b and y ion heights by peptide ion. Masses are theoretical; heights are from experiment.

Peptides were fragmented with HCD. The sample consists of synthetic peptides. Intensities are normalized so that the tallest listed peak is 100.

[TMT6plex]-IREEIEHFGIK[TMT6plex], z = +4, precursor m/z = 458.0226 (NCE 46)
250.181(9) "b2²⁺"
314.703(13) "b3²⁺"
343.254(14) "b1"
376.276(92) "y1"
379.224(100) "b4²⁺"
379.547(4) "b7³⁺"
435.766(22) "b5²⁺"
489.360(22) "y2"
499.355(4) "b2"
500.287(65) "b6²⁺"
546.381(59) "y3"
568.817(10) "b7²⁺"
628.398(5) "b3"
693.450(8) "y4"
757.441(28) "b4"
870.525(10) "b5"
999.567(22) "b6"

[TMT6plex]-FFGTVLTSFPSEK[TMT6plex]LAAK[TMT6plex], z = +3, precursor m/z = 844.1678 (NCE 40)
376.276(62) "y1"
377.239(93) "b1"
447.313(52) "y2"
494.850(32) "y5²⁺"
518.350(67) "y3"
524.307(45) "b2"
559.371(11) "y6²⁺"
581.328(38) "b3"
602.887(4) "y7²⁺"
631.434(47) "y4"
651.413(87) "y8²⁺"
682.376(93) "b4"
724.948(20) "y9²⁺"
768.464(16) "y10²⁺"
781.445(100) "b5"
818.987(17) "y11²⁺"
875.529(16) "y12²⁺"
894.529(62) "b6"
925.064(7) "y13²⁺"
950.535(22) "b13²⁺"
975.587(4) "y14²⁺"
988.692(17) "y5"
995.576(36) "b7"
1004.098(8) "y15²⁺"
1007.077(12) "b14²⁺"
1042.595(12) "b15²⁺"
1077.632(7) "y16²⁺"
1078.114(13) "b16²⁺"
1082.608(35) "b8"
1117.734(8) "y6"
1204.767(16) "y7"
1229.677(18) "b9"
1301.819(71) "y8"
1413.762(2) "b11"
1448.888(10) "y9"
1535.920(13) "y10"
1542.804(5) "b12"
1636.967(14) "y11"
1750.052(5) "y12"

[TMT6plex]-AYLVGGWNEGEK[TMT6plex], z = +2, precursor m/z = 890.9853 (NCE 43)
301.207(100) "b1"
376.276(32) "y1"
464.271(96) "b2"
505.318(5) "y2"
562.340(20) "y3"
577.355(46) "b3"
676.423(12) "b4"
691.382(6) "y4"
733.445(7) "b5"
790.466(7) "b6"
805.425(6) "y5"
976.545(1) "b7"
991.505(2) "y6"
1048.526(2) "y7"
1090.588(1) "b8"
1105.548(6) "y8"
1204.616(2) "y9"

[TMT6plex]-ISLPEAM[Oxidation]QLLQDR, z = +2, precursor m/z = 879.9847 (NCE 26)
175.119(58) "y1"
290.146(2) "y2"
343.254(59) "b1"
418.204(5) "y3"
430.286(31) "b2"
531.289(5) "y4"
543.370(100) "b3"
608.803(4) "y10²⁺"
644.373(4) "y5"
769.466(19) "b5"
772.431(4) "y6"
840.503(9) "b6"
919.467(2) "y7"
987.538(3) "b7"
990.504(12) "y8"
1115.597(4) "b8"
1119.546(2) "y9"
1216.599(56) "y10"
1228.681(4) "b9"
1329.683(6) "y11"
1341.765(4) "b10"
1416.715(27) "y12"
1584.850(17) "b12"

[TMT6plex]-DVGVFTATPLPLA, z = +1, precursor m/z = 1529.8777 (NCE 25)
300.192(7) "y3"
345.197(3) "b1"
444.266(3) "b2"
501.287(1) "b3"
510.329(8) "y5"
600.355(13) "b4"
611.376(4) "y6"
747.424(14) "b5"
848.472(16) "b6"
919.509(34) "b7"
930.529(3) "y9"
1020.556(100) "b8"
1086.619(2) "y11"
1117.609(2) "b9"
1185.688(1) "y12"
1230.693(56) "b10"
1327.746(1) "b11"
1440.830(14) "b12"

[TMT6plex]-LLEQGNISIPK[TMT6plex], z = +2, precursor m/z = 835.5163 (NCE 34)
343.254(18) "b1"
376.276(5) "y1"
456.338(13) "b2"
473.328(100) "y2"
585.381(16) "b3"
586.413(7) "y3"
673.445(11) "y4"
713.440(8) "b4"
770.461(3) "b5"
786.529(4) "y5"
884.504(10) "b6"
900.572(2) "y6"
957.593(5) "y7"
997.588(9) "b7"
1084.620(14) "b8"
1085.652(8) "y8"
1197.704(13) "b9"
1214.694(4) "y9"
1327.778(3) "y10"

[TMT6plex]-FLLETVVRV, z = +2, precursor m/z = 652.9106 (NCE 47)
274.187(25) "y2"
373.256(10) "y3"
377.239(88) "b1"
490.323(100) "b2"
573.372(22) "y5"
603.407(85) "b3"
702.414(10) "y6"
732.449(83) "b4"
815.499(41) "y7"
833.497(52) "b5"
928.583(12) "y8"
932.565(10) "b6"

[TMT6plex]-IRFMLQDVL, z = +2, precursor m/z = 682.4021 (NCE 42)
132.102(4) "y1"
231.170(3) "y2"
343.254(5) "b1"
389.236(6) "b4²⁺"
445.778(6) "b5²⁺"
499.355(3) "b2"
509.807(19) "b6²⁺"
567.321(100) "b7²⁺"
616.855(2) "b8²⁺"
646.424(1) "b3"
777.464(5) "b4"
890.548(6) "b5"
1018.607(3) "b6"
1133.634(12) "b7"

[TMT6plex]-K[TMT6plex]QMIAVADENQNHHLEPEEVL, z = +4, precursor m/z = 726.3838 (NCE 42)
132.102(19) "y1"
231.170(15) "y2"
294.218(6) "b1²⁺"
358.247(27) "b2²⁺"
423.767(53) "b3²⁺"
480.309(52) "b4²⁺"
515.828(100) "b5²⁺"
565.362(53) "b6²⁺"
587.428(14) "b1"
600.881(21) "b7²⁺"
646.680(9) "b13³⁺"
658.394(74) "b8²⁺"
692.367(7) "b14³⁺"
715.487(6) "b2"
722.915(26) "b9²⁺"
730.061(4) "b15³⁺"
773.076(4) "b16³⁺"
779.937(18) "b10²⁺"
843.966(18) "b11²⁺"
846.527(8) "b3"
900.988(12) "b12²⁺"
959.611(8) "b4"
1030.648(10) "b5"
1129.717(6) "b6"
1315.781(5) "b8"

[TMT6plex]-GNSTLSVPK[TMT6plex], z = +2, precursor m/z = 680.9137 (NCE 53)
287.192(49) "b1"
376.276(44) "y1"
401.235(50) "b2"
473.328(87) "y2"
488.267(66) "b3"
572.397(3) "y3"
589.314(100) "b4"
702.398(38) "b5"
789.430(23) "b6"

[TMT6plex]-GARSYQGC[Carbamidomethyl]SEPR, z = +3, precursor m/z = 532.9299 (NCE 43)
175.119(56) "y1"
257.669(10) "b3²⁺"
272.172(100) "y2"
287.192(7) "b1"
358.229(7) "b2"
382.716(2) "b5²⁺"
401.214(3) "y3"
446.746(9) "b6²⁺"
475.256(10) "b7²⁺"
488.246(9) "y4"
555.272(16) "b8²⁺"
598.788(14) "b9²⁺"
648.277(8) "y5"
663.309(19) "b10²⁺"
705.298(24) "y6"
711.835(4) "b11²⁺"
764.425(3) "b5"
833.357(7) "y7"
949.505(2) "b7"
996.420(3) "y8"
1083.452(3) "y9"

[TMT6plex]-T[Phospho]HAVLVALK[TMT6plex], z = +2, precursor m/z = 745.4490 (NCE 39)
376.276(100) "y1"
411.184(17) "b1"
489.360(35) "y2"
548.243(3) "b2"
560.397(54) "y3"
619.280(4) "b3"
659.465(31) "y4"
718.349(6) "b4"
772.549(33) "y5"
871.618(19) "y6"
942.655(16) "y7"
1079.714(10) "y8"